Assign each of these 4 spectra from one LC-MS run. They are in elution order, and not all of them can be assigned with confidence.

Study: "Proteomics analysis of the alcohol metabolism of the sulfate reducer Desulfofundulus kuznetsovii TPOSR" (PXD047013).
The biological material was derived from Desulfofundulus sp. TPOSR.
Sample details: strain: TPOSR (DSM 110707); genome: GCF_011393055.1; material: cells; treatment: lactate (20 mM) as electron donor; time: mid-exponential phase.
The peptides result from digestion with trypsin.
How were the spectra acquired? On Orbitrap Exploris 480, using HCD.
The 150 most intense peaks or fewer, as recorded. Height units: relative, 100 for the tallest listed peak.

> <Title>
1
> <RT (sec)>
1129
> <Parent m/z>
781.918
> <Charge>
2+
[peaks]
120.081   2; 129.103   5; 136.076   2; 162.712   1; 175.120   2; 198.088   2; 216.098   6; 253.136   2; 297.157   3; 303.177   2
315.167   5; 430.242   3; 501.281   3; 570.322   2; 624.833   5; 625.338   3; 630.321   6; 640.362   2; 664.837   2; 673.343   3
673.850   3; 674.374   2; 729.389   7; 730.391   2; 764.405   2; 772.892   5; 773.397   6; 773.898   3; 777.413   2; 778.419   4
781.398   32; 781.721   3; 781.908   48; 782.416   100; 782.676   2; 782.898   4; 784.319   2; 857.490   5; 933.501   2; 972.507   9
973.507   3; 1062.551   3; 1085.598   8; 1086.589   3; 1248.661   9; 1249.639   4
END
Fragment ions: 175.120 is y1 +R; 430.242 is y4 +PAS; 501.281 is y5 +A; 630.321 is y6 +E; 729.389 is y7 +V; 857.490 is y8 +K; 972.507 is y9 +D; 1085.598 is y10 +L; 1248.661 is y11 +Y; 624.833 is y11 2+; 674.374 is y12 2+ +V; 216.098 is b2 +NT; 315.167 is b3 +V; 933.501 is b8; 1062.551 is b9 +E; 198.088 is b2-H2O; 297.157 is b3-H2O; 773.397 is precursor-NH3 2+; 136.076 is immonium Y; 625.338 is y11 2+ isotope; 730.391 is y7 isotope; 773.898 is precursor-NH3 2+ isotope; 973.507 is y9 isotope
Proposed peptide: NTVYLDKVEAPASR (0.99)
Bond coverage: 10 of 13 | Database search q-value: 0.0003 | Cleavage: one end was not made by the enzyme

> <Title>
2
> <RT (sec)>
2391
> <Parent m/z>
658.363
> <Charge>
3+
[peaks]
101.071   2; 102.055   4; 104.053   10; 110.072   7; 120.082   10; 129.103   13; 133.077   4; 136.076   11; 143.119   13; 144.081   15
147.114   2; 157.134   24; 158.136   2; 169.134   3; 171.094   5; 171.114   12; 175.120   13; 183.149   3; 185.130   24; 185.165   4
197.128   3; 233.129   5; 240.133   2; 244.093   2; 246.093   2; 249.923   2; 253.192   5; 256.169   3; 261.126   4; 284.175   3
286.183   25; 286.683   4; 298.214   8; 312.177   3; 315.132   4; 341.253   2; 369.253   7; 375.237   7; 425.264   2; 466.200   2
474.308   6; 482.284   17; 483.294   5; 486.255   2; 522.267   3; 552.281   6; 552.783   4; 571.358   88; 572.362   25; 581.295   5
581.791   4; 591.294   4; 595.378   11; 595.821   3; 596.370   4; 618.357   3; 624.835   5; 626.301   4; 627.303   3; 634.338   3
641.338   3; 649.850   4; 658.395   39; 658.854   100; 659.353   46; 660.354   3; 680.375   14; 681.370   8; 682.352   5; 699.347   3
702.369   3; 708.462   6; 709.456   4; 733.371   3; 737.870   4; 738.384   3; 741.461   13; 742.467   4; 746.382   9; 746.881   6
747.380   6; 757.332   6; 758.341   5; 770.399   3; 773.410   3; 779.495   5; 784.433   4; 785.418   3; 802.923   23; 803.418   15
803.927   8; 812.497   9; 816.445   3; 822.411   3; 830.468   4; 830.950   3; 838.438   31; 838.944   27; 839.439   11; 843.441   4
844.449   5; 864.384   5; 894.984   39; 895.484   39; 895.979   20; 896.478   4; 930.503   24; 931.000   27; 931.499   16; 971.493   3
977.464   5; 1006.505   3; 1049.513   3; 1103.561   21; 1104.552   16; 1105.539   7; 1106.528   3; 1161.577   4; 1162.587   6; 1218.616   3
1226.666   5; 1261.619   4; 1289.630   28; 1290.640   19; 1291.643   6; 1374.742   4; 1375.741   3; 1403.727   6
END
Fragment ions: 175.120 is y1 +R; 375.237 is y3 +TV; 474.308 is y4 +V; 571.358 is y5 +P; 286.183 is y5 2+; 741.461 is y7 +GI; 812.497 is y8 +A; 624.835 is y12 2+; 682.352 is y13 2+ +D; 746.382 is y14 2+ +Q; 802.923 is y15 2+ +L; 838.438 is y16 2+ +A; 894.984 is y17 2+ +L; 930.503 is y18 2+ +A; 185.130 is b2 +IA; 298.214 is b3 +L; 369.253 is b4 +A; 1161.577 is b11; 1289.630 is b13 +AG; 737.870 is y14-NH3 2+; 157.134 is a2; 341.253 is a4; 143.119 is internal GL-CO; 169.134 is internal PV-CO; 171.114 is internal GL; 197.128 is internal PV; 244.093 is internal QD; 256.169 is internal ALA; 101.071 is immonium Q; 158.136 is a2 isotope; 286.683 is y5 2+ isotope; 572.362 is y5 isotope; 742.467 is y7 isotope; 746.881 is y14 2+ isotope; 747.380 is y14 2+ 2nd isotope; 803.418 is y15 2+ isotope; 838.944 is y16 2+ isotope; 839.439 is y16 2+ 2nd isotope; 895.484 is y17 2+ isotope; 895.979 is y17 2+ 2nd isotope; 896.478 is y17 2+ 3rd isotope; 931.000 is y18 2+ isotope; 931.499 is y18 2+ 2nd isotope; 1290.640 is b13 isotope; 1291.643 is b13 2nd isotope
Proposed peptide: IALALQDGLEDAGIPVTVR and a sodium ion in place of a proton (+21.982 Da), position not fixed by the fragments (0.90)

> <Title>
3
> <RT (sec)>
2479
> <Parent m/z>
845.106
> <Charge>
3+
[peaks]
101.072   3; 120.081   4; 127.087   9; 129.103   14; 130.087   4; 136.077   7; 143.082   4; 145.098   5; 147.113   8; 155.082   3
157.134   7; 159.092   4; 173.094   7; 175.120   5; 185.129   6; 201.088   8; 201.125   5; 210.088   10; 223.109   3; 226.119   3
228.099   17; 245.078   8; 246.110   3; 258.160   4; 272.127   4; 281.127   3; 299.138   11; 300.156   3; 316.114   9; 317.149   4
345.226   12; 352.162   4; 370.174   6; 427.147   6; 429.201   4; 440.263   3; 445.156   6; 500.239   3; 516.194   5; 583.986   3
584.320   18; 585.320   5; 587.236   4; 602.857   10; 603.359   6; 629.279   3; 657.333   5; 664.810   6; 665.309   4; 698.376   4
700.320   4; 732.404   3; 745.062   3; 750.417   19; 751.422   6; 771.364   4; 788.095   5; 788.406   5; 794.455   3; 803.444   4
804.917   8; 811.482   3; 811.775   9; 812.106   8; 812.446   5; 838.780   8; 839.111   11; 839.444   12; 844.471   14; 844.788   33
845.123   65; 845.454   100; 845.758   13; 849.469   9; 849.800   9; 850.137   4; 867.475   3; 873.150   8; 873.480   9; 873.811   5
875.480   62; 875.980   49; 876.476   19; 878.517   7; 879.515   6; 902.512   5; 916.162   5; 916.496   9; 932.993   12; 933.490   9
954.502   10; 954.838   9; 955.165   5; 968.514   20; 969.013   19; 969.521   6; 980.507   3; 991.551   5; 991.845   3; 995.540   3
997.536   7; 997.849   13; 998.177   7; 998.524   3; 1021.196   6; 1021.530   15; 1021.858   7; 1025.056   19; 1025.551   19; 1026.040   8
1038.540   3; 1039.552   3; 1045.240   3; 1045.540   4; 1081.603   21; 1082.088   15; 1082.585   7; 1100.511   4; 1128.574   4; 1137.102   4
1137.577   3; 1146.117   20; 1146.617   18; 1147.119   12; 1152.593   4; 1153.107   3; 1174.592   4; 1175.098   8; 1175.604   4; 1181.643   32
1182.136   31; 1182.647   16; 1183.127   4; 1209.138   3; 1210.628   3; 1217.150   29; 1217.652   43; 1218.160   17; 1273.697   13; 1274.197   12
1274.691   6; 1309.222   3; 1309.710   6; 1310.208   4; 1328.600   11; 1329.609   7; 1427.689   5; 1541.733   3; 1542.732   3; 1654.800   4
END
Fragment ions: 147.113 is y1 +K; 750.417 is y7; 878.517 is y8 +K; 902.512 is y16 2+; 995.540 is y17 2+ +W; 1175.098 is y20 2+ +DED; 1210.628 is y21 2+ +A; 185.129 is b2 +LA; 300.156 is b3 +D; 429.201 is b4 +E; 1100.511 is b9; 1328.600 is b11 +LD; 664.810 is b11 2+; 1427.689 is b12 +V; 1137.577 is b20 2+; 129.103 is y1-H2O; 130.087 is y1-NH3; 732.404 is y7-H2O; 1128.574 is b20-H2O 2+; 157.134 is a2; 120.081 is immonium F; 159.092 is immonium W; 665.309 is b11 2+ isotope; 751.422 is y7 isotope; 879.515 is y8 isotope; 1175.604 is y20 2+ isotope; 1329.609 is b11 isotope
Proposed peptide: LADEDWDRVLDVN[+0.9840]LKGAFNTIK (0.75)

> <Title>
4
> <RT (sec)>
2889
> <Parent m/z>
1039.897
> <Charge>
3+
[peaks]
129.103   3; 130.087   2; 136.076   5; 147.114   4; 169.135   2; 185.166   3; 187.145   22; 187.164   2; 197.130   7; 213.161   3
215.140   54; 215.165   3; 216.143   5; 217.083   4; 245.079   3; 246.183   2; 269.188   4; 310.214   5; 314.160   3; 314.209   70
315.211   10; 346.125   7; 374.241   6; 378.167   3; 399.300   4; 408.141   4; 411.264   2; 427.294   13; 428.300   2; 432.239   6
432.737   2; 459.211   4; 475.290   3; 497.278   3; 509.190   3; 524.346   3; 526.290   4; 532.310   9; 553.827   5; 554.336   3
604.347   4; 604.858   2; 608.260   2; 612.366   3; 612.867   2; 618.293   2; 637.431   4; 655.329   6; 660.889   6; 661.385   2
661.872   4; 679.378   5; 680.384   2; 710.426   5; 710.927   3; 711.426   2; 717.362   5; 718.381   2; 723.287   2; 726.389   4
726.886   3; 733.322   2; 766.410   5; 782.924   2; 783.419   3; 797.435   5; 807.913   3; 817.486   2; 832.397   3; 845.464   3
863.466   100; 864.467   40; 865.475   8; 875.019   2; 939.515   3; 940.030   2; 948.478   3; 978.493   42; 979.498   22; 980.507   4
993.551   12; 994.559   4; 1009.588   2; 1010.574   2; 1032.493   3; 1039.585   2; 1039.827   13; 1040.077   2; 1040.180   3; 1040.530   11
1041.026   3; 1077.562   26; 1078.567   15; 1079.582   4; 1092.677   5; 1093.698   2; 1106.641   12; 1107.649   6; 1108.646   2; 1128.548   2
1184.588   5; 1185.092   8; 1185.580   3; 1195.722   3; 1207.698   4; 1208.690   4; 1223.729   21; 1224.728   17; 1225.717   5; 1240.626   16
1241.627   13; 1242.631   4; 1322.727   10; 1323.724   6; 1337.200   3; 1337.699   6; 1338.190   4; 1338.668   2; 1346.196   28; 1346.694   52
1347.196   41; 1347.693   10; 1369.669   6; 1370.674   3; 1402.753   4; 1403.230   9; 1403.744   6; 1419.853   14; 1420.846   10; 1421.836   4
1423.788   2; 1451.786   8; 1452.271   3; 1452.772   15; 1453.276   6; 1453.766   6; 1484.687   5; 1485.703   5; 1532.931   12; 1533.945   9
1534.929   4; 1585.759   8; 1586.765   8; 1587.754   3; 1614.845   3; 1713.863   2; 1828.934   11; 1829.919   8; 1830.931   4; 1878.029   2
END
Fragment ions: 147.114 is y1 +K; 246.183 is y2 +V; 374.241 is y4 +GA; 475.290 is y5 +T; 532.310 is y6 +G; 679.378 is y7 +F; 766.410 is y8 +S; 863.466 is y9 +P; 432.239 is y9 2+; 978.493 is y10 +D; 1077.562 is y11 +V; 1240.626 is y12 +Y; 1369.669 is y13 +E; 1484.687 is y14 +D; 1184.588 is y22 2+; 1346.196 is y25 2+ +PLL; 1402.753 is y26 2+ +L; 215.140 is b2 +TL; 314.209 is b3 +V; 427.294 is b4 +L; 524.346 is b5 +P; 637.431 is b6 +L; 817.486 is b15 2+; 1878.029 is b17 +DE; 129.103 is y1-H2O; 130.087 is y1-NH3; 845.464 is y9-H2O; 1337.200 is y25-H2O 2+; 197.130 is b2-H2O; 187.145 is a2; 399.300 is a4; 185.166 is internal LV-CO; 213.161 is internal LV; 217.083 is internal DE-CO; 245.079 is internal DE; 310.214 is internal VLP; 378.167 is internal YVD; 408.141 is internal DEY; 136.076 is immonium Y; 216.143 is b2 isotope; 315.211 is b3 isotope; 428.300 is b4 isotope; 432.737 is y9 2+ isotope; 680.384 is y7 isotope; 864.467 is y9 isotope; 865.475 is y9 2nd isotope; 979.498 is y10 isotope; 980.507 is y10 2nd isotope; 1078.567 is y11 isotope; 1185.092 is y22 2+ isotope; 1241.627 is y12 isotope; 1242.631 is y12 2nd isotope; 1337.699 is y25-H2O 2+ isotope; 1338.190 is y25-H2O 2+ 2nd isotope; 1346.694 is y25 2+ isotope; 1347.196 is y25 2+ 2nd isotope; 1347.693 is y25 2+ 3rd isotope; 1370.674 is y13 isotope; 1485.703 is y14 isotope
Proposed peptide: TLVLPLLGRE[+14.0157]M[+15.9949]PVIADEYVDPSFGTGAVK (0.30); alternatively TLVLPLLGR[+14.0157]EM[+15.9949]PVIADEYVDPSFGTGAVK (0.20); alternatively TLVLPLLGREM[+15.9949]PVIAD[+14.0157]EYVDPSFGTGAVK (0.20)
Same sequence; the site is what is uncertain.